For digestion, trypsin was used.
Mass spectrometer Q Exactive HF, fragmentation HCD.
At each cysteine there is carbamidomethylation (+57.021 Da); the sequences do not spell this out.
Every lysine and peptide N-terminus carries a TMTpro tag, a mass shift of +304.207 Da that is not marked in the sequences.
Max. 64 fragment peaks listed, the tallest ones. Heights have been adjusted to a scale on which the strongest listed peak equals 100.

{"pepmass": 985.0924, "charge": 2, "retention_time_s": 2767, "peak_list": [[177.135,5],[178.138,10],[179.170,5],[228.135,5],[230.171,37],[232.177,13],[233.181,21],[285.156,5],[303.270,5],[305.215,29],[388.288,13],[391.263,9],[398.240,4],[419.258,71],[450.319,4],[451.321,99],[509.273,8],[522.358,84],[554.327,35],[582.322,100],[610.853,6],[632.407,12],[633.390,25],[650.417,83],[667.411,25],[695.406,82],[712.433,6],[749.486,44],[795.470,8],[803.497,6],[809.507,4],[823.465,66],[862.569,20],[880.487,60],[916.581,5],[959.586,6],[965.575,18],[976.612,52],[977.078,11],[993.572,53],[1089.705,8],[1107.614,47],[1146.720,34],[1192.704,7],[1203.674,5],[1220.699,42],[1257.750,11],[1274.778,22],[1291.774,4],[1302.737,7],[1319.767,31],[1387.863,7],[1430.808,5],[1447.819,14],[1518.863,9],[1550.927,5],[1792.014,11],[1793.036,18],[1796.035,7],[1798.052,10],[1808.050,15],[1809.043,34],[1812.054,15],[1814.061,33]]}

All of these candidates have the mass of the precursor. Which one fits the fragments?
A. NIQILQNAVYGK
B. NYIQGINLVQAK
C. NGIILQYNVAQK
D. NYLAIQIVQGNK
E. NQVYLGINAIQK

Answer: B
A count of matched b and y ions gives 4 for A, 22 for B, 8 for C, 8 for D and 4 for E.

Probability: 99%
Marked peaks: {"582.322": "b2", "451.321": "y1", "522.358": "y2", "650.417": "y3", "695.406": "b3", "419.258": "b1", "823.465": "b4", "880.487": "b5", "993.572": "b6", "976.612": "y6", "1107.614": "b7", "749.486": "y4", "1220.699": "b8", "554.327": "a2", "1146.720": "y8", "1319.767": "b9", "305.215": "whole tag", "667.411": "a3", "633.390": "y3-NH3", "1274.778": "y9", "862.569": "y5", "965.575": "a6", "1447.819": "b10", "632.407": "y3-H2O", "1257.750": "y9-NH3", "391.263": "a1", "1518.863": "b11", "795.470": "a4", "1089.705": "y7", "1387.863": "y10", "1192.704": "a8", "1302.737": "b9-NH3", "959.586": "y6-NH3", "228.135": "internal IN", "285.156": "internal GIN", "1550.927": "y11", "1203.674": "b8-NH3", "1430.808": "b10-NH3", "1291.774": "a9", "398.240": "internal GINL"}